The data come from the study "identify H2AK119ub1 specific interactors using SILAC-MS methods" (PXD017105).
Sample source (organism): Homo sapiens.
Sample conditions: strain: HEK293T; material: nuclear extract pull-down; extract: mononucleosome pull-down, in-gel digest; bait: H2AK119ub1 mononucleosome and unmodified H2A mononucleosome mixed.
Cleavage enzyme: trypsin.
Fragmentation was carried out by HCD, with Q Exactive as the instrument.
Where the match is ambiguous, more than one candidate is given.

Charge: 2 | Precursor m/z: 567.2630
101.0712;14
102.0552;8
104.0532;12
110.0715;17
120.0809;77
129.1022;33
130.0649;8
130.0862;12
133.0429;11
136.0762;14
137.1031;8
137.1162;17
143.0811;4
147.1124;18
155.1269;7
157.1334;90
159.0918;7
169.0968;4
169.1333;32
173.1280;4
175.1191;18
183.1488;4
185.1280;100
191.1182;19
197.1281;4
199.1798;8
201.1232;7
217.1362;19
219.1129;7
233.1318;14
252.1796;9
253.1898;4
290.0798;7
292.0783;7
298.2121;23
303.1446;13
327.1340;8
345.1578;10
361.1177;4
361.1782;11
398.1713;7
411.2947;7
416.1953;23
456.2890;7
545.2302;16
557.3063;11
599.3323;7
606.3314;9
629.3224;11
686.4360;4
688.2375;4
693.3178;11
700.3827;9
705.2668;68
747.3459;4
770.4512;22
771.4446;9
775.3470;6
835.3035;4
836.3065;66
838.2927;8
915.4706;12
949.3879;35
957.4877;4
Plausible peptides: {"ALLMC[Carbamidomethyl]EAC[Carbamidomethyl]R[Label:13C(6)15N(4)]": 0.99}
Modifications: carbamidomethylation on C5, carbamidomethylation on C8 and a heavy SILAC label on R9; Calculated monoisotopic mass: 1132.5067 Da; Matched intensity: 44%; Bond coverage: 6 of 8; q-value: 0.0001; Protein: Replication factor C subunit 3 (RFC3, P40938); Protein's organism: Homo sapiens; Observed mass: 1132.511 Da; Order not fixed by the main ion series: A1-L2, C5-E6
Identified fragments: 345.1578 y2, 416.1953 y3, 705.2668 y5, 836.3065 y6, 185.1280 b2, 298.2121 b3, 949.3879 b8, 688.2375 y5-NH3, 157.1334 a2, 290.0798 int C[Carbamidomethyl]E, 292.0783 int MC[Carbamidomethyl], 361.1177 int C[Carbamidomethyl]EA, 102.0552 immonium E, 104.0532 immonium M, 133.0429 immonium C(cam)